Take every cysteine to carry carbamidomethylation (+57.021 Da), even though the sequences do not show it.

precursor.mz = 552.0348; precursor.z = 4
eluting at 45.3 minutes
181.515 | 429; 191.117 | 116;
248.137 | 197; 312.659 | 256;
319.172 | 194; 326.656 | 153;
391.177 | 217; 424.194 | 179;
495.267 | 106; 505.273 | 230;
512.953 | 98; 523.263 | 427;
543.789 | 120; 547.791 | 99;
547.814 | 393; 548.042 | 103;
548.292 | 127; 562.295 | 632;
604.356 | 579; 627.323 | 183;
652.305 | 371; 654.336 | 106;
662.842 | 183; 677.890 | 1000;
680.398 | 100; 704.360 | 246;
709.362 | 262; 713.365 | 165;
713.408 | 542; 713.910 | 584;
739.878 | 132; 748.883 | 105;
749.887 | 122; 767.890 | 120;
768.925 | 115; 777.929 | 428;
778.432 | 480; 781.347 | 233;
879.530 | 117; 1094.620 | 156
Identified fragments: y3 +SGR (319.172), y5 +SV (505.273), y6 +G (562.295), y7 +F (709.362), b13^2 (627.323), b14^2 +A (662.842), b15^2 +T (713.365), b16^2 +A (748.883), b15-H2O^2 (704.360), b16-H2O^2 (739.878)
Suggested sequence: GQHAGLDHLPGLGATAFGSVSGR, probable, 90%
Chemical formula: C95H149N31O30; Mass error: +0.6 ppm; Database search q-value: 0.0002; Protein: Uncharacterized protein (CHLRE_03g156700v5, A0A2K3DW27); Position in protein: 1580-1602; Precursor neutral mass: 2204.110 Da; Order not shown by the fragments: G1-G13, S19-V20, S21-R23
Probably mixed in: TAHNVEEAFINTAKEIYKK/4 at m/z 552.29, with b4 (424.194), b5 (523.263), b6 (652.305), y5 (680.398), b7 (781.347), y7 (879.530), y9 (1094.620)

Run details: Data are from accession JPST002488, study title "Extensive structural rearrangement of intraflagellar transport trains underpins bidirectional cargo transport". In terms of species, the sample is from Chlamydomonas reinhardtii. The proteins had been digested by trypsin. The instrument in this experiment was Orbitrap Eclipse.